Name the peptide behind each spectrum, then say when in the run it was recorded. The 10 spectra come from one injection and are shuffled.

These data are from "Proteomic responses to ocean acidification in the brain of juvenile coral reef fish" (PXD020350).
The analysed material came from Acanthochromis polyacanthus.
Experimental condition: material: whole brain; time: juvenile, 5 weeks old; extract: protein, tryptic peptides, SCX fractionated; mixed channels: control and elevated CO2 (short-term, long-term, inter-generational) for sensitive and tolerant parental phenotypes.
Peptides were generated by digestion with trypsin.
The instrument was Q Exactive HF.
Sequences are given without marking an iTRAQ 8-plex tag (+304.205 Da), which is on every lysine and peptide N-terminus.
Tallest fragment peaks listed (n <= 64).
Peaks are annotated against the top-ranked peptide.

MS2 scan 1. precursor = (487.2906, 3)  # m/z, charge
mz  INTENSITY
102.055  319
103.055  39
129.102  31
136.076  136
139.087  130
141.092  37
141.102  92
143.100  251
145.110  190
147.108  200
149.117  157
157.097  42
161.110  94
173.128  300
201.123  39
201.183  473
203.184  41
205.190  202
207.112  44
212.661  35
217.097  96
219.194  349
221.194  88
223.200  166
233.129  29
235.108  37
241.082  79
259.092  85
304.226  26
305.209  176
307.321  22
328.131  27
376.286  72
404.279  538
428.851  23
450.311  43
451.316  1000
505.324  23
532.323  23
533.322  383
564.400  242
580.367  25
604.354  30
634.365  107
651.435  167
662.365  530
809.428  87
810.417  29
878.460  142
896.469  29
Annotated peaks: {"102.055": "Imm-E", "173.128": "int(SL-CO)", "201.123": "int(SL)", "207.112": "int(FS-CO)", "217.097": "int(FS-H2O)", "235.108": "int(FS)", "241.082": "int(EE-H2O)", "259.092": "int(EE)", "305.209": "whole tag", "376.286": "a1", "404.279": "b1", "451.316": "y1", "505.324": "a2", "533.322": "b2", "564.400": "y2", "634.365": "a3", "651.435": "y3", "662.365": "b3", "809.428": "b4", "878.460": "b5-H2O", "896.469": "b5"}
Peptide matches:
- VEEFSLK [99%]
Retention time: 25.0 min

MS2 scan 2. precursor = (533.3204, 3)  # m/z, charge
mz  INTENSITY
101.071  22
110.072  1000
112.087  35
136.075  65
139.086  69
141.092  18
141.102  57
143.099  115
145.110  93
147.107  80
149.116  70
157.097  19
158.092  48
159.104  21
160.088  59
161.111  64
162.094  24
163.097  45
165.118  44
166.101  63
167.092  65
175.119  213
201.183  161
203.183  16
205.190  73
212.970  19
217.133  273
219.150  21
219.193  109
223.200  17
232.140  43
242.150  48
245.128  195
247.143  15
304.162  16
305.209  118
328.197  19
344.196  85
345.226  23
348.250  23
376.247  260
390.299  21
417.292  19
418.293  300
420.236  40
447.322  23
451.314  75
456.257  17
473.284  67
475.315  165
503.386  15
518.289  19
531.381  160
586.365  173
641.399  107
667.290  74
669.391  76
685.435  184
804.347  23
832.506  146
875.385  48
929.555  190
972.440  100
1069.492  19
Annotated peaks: {"101.071": "Imm-Q", "110.072": "Imm-H", "112.087": "Imm-R-NH3", "157.097": "int(VG)", "158.092": "y1-NH3", "175.119": "y1", "217.133": "int(PF-CO)", "219.150": "int(FV-CO)", "232.140": "y2", "242.150": "int(IQ)", "245.128": "int(PF)", "247.143": "int(FV)", "328.197": "y3-NH3", "344.196": "int(PFV)", "345.226": "y3", "348.250": "a1", "376.247": "b1", "447.322": "a2", "456.257": "y4-NH3", "473.284": "y4", "475.315": "b2", "586.365": "y5", "641.399": "a4", "669.391": "b4", "685.435": "y6", "832.506": "y7", "929.555": "y8"}
Peptide matches:
- AVGHPFVIQLGR [99%]
Retention time: 23.9 min

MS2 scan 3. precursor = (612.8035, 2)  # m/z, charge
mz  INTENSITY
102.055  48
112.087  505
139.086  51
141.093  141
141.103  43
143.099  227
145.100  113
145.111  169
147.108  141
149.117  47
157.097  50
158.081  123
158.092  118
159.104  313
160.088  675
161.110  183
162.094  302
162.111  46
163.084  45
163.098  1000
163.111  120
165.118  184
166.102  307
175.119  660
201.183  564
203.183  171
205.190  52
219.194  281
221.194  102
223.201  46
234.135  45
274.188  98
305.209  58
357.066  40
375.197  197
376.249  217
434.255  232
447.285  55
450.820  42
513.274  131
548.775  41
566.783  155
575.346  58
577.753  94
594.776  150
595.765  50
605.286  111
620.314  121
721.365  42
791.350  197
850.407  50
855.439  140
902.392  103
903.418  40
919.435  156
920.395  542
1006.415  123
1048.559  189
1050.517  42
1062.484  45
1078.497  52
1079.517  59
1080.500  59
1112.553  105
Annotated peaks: {"102.055": "Imm-E", "112.087": "Imm-R-NH3", "158.092": "y1-NH3", "175.119": "y1", "305.209": "whole tag", "375.197": "y3", "434.255": "b1", "605.286": "y5", "620.314": "b3", "721.365": "b4", "791.350": "y7", "850.407": "b5"}
Peptide matches:
- EGETEAER [95%]
Retention time: 6.0 min

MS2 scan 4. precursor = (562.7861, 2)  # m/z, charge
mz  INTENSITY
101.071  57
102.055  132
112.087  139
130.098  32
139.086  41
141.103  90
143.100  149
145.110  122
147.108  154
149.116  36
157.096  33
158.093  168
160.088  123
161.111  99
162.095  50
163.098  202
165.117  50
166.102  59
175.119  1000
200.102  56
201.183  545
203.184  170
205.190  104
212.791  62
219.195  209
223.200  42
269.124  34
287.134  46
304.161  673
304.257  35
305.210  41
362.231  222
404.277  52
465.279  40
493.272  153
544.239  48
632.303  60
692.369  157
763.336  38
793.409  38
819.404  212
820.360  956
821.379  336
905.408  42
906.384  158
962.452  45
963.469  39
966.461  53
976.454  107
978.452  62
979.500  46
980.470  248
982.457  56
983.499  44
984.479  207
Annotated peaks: {"101.071": "Imm-Q", "102.055": "Imm-E", "112.087": "Imm-R-NH3", "158.093": "y1-NH3", "175.119": "y1", "287.134": "y2-NH3", "304.161": "y2", "305.210": "whole tag", "362.231": "b1", "465.279": "a2", "493.272": "b2", "544.239": "y4-NH3", "632.303": "y5", "692.369": "b4", "763.336": "y6"}
Peptide matches:
- GMAQEER [95%]
Retention time: 7.0 min

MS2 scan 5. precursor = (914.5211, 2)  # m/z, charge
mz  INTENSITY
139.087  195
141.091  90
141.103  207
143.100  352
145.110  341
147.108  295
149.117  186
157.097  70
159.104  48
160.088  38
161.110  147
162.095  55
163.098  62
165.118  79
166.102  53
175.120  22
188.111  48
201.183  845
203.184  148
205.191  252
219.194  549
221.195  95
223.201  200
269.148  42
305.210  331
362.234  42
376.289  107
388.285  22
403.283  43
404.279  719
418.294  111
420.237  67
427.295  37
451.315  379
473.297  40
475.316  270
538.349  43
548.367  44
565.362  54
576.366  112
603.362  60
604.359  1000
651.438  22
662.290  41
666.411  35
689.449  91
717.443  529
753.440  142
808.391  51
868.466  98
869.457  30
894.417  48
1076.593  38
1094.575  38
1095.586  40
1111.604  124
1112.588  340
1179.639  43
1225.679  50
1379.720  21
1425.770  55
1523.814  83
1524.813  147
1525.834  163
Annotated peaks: {"305.210": "whole tag", "376.289": "a1", "404.279": "b1", "451.315": "y1", "475.316": "b2", "565.362": "y2", "576.366": "a3", "604.359": "b3", "666.411": "y3", "689.449": "a4", "717.443": "b4", "753.440": "y4", "1094.575": "y7-NH3", "1095.586": "y7-NH3 M+1", "1111.604": "y7"}
Peptide matches:
- VAEIPFNSTNK [99%]
Retention time: 25.6 min

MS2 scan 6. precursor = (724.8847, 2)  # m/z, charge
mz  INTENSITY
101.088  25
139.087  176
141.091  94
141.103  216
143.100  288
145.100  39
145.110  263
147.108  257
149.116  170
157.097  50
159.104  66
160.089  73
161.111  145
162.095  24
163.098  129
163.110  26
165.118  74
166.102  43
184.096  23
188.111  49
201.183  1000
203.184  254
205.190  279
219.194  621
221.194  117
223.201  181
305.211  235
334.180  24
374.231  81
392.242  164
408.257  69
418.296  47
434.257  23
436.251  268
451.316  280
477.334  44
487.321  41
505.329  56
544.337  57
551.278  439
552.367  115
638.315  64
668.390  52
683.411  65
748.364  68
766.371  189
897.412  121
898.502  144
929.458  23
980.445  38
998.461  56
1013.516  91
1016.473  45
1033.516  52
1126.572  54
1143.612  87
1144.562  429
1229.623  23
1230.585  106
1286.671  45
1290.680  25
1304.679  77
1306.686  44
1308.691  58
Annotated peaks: {"305.211": "whole tag", "408.257": "a1", "436.251": "b1", "451.316": "y1", "551.278": "b2", "552.367": "y2", "638.315": "b3", "683.411": "y3", "748.364": "b4-H2O", "766.371": "b4", "897.412": "b5", "898.502": "y5", "980.445": "b6-H2O", "998.461": "b6", "1013.516": "y6"}
Peptide matches:
- MDSQMTK [99%]
Retention time: 14.1 min

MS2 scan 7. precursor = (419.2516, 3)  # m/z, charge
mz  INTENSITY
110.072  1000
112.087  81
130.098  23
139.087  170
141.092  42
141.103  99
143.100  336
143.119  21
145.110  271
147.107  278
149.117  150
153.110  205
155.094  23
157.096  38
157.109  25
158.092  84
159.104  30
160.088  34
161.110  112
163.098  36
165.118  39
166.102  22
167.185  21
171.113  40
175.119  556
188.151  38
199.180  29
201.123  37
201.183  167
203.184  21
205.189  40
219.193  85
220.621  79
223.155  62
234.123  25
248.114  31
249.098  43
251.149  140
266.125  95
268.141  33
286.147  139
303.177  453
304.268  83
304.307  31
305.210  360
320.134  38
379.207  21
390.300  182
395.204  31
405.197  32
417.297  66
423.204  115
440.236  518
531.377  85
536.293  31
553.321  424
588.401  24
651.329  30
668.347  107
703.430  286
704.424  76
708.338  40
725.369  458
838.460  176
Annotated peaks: {"110.072": "Imm-H", "112.087": "Imm-R-NH3", "143.119": "int(LG-CO)", "157.109": "y1-H2O", "158.092": "y1-NH3", "171.113": "int(LG)", "175.119": "y1", "220.621": "y3(2+)", "223.155": "int(LH-CO)", "251.149": "int(LH)", "266.125": "int(HQ)", "286.147": "y2-NH3", "303.177": "y2", "305.210": "whole tag", "379.207": "int(LHQ)", "390.300": "a1", "440.236": "y3", "531.377": "b2", "536.293": "y4-NH3", "553.321": "y4", "588.401": "b3", "668.347": "y5", "703.430": "b4", "708.338": "y6-NH3", "725.369": "y6", "838.460": "y7"}
Peptide matches:
- LLGDLHQR [99%]
Retention time: 18.1 min

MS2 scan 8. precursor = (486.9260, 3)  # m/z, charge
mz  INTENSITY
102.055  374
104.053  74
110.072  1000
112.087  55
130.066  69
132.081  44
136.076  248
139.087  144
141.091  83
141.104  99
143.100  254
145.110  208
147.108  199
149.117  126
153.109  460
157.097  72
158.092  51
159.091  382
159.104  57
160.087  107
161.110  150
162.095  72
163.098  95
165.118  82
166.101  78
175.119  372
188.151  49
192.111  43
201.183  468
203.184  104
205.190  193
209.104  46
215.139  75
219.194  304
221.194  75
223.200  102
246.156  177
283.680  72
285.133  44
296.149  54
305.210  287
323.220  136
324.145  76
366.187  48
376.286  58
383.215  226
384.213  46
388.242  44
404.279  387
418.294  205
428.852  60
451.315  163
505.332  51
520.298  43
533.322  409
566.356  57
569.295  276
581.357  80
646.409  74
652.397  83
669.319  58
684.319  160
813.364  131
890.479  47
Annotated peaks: {"102.055": "Imm-E", "110.072": "Imm-H", "112.087": "Imm-R-NH3", "158.092": "y1-NH3", "159.091": "Imm-W", "175.119": "y1", "192.111": "y3(2+)", "246.156": "y2", "305.210": "whole tag", "366.187": "y3-NH3", "376.286": "a1", "383.215": "y3", "404.279": "b1", "505.332": "a2", "533.322": "b2", "569.295": "y4", "646.409": "b3", "684.319": "y5", "813.364": "y6", "890.479": "b5"}
Peptide matches:
- VELEDWHAR [99%]
Retention time: 19.6 min

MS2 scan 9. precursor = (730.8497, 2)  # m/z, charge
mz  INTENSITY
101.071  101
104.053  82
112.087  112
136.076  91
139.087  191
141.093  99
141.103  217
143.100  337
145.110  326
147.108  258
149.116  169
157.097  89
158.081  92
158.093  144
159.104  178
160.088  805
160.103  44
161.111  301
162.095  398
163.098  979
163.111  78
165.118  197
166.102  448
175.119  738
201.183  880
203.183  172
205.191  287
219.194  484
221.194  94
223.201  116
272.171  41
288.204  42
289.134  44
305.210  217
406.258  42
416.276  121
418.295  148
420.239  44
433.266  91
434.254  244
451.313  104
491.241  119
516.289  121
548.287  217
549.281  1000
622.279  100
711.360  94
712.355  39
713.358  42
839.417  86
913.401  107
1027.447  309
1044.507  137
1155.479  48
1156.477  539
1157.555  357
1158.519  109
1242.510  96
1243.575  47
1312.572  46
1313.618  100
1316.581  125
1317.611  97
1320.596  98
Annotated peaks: {"101.071": "Imm-Q", "104.053": "Imm-M", "112.087": "Imm-R-NH3", "136.076": "Imm-Y", "158.093": "y1-NH3", "175.119": "y1", "289.134": "y2-NH3", "305.210": "whole tag", "406.258": "a1", "434.254": "b1", "491.241": "y4", "622.279": "y5", "711.360": "b3", "839.417": "b4", "913.401": "y7", "1027.447": "y8"}
Peptide matches:
- ENYQMGQMR [99%]
Retention time: 14.9 min

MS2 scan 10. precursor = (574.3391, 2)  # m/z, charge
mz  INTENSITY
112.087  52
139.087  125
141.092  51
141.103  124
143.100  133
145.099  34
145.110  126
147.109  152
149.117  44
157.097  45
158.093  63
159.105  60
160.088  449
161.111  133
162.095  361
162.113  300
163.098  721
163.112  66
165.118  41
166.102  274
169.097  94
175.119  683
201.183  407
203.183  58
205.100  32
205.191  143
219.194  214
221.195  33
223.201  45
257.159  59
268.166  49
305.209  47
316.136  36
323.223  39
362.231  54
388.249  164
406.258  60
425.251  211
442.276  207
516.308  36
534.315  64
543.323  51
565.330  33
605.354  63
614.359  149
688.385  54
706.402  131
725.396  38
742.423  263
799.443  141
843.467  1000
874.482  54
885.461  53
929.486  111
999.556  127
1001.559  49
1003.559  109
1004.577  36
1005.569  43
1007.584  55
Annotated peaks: {"112.087": "Imm-R-NH3", "158.093": "y1-NH3", "175.119": "y1", "257.159": "y2-NH3", "268.166": "int(PAV)", "305.209": "whole tag", "406.258": "b1", "425.251": "y4-NH3", "442.276": "y4", "516.308": "b2-H2O", "534.315": "b2", "543.323": "y5", "565.330": "p-H2O(2+)", "605.354": "b3", "614.359": "y6", "688.385": "b4-H2O", "706.402": "b4", "725.396": "y7-NH3", "742.423": "y7", "874.482": "b6"}
Peptide matches:
- TQATPAVR [99%]
Retention time: 9.3 min